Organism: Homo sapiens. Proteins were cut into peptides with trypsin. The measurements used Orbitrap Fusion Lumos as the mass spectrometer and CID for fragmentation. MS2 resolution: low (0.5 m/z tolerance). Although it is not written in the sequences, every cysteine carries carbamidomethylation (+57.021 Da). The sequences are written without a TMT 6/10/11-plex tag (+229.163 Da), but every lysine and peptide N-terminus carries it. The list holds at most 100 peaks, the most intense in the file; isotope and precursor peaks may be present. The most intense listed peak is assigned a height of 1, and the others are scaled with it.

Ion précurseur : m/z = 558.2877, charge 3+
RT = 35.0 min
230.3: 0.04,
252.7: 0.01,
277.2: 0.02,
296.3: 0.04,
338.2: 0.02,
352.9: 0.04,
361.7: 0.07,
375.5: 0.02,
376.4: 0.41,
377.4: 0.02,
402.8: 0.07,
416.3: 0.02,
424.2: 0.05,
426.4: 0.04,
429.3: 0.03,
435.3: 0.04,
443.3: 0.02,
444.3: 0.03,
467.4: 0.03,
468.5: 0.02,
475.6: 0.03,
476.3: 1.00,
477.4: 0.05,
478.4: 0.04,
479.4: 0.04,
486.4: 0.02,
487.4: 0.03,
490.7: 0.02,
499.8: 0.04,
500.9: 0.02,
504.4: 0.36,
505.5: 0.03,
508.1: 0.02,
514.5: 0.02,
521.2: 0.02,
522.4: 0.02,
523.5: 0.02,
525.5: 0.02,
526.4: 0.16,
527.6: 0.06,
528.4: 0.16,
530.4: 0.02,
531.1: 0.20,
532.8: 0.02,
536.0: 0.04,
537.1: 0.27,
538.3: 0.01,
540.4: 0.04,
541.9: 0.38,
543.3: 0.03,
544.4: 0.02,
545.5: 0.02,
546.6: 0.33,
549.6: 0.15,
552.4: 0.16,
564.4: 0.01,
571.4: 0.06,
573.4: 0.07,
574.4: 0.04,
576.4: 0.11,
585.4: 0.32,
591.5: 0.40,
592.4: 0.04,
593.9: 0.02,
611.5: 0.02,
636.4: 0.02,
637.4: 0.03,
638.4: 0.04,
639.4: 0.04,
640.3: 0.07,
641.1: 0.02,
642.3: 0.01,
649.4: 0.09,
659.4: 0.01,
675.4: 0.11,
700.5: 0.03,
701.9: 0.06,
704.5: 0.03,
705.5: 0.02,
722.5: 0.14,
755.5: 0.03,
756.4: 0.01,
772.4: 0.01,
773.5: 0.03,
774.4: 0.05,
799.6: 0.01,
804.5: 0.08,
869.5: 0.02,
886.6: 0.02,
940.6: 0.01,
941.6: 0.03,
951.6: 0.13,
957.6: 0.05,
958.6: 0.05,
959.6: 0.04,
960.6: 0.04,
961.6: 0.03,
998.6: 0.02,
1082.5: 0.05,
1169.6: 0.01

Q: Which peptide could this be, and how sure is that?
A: QAVM(+15.99)EM(+15.99)MSQK (prob. 99%)

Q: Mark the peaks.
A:
  296.3 y3^2
  376.4 y1
  377.4 y1+i
  402.8 b5^2
  429.3 b2
  435.3 y5^2
  476.3 b6^2
  487.4 y2-NH3
  499.8 y6^2
  504.4 y2
  505.5 y2+i
  528.4 b3
  541.9 b7^2
  552.4 precursor-H2O^3
  576.4 b8-H2O^2
  585.4 b8^2
  591.5 y3
  592.4 y3+i
  649.4 b9^2 or y9-H2O^2
  675.4 b4
  704.5 y4-H2O
  705.5 y4-H2O+i
  722.5 y4
  804.5 b5
  869.5 y5
  951.6 b6
  998.6 y6
  1082.5 b7
  1169.6 b8

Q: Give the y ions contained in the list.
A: y1, y2, y3, y4, y5 and y6.